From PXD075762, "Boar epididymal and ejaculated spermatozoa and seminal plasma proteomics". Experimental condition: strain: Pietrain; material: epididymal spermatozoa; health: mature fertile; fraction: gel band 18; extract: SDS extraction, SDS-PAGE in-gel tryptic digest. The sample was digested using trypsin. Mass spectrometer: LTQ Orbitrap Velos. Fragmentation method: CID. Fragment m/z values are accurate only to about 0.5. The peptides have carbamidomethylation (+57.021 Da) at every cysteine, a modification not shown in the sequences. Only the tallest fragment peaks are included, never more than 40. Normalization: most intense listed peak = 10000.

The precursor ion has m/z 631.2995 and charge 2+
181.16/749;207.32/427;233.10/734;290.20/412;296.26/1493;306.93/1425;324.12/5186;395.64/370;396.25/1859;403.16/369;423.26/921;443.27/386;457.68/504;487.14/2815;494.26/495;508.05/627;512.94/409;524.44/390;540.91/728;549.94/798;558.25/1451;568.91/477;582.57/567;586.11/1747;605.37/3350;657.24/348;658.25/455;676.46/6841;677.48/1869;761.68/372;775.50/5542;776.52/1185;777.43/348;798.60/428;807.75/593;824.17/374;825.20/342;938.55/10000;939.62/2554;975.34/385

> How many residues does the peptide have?
Length: 10 residues.

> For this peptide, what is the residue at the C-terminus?
Residue: lysine (K).

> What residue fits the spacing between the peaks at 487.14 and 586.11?
Taking the difference yields 98.97, in agreement with valine (V), residue mass 99.07.

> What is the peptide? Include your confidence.
  YCYVAPDFVK	0.99

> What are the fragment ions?
296.26 a2
324.12 b2
487.14 b3
549.94 y9++
558.25 a4
586.11 b4
605.37 y5
657.24 b5
676.46 y6
677.48 y6 iso1
775.50 y7
776.52 y7 iso1
938.55 y8
939.62 y8 iso1

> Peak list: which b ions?
b2, b3, b4 and b5.

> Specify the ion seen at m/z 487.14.
The identity of the m/z 487.14 peak is b3: the first 3 residues (YCY), charge 1+.

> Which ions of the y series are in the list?
y5, y6, y7, y8 and y9.

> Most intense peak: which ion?
At m/z 938.55: y8, corresponding to the last 8 residues (YVAPDFVK), charge 1+.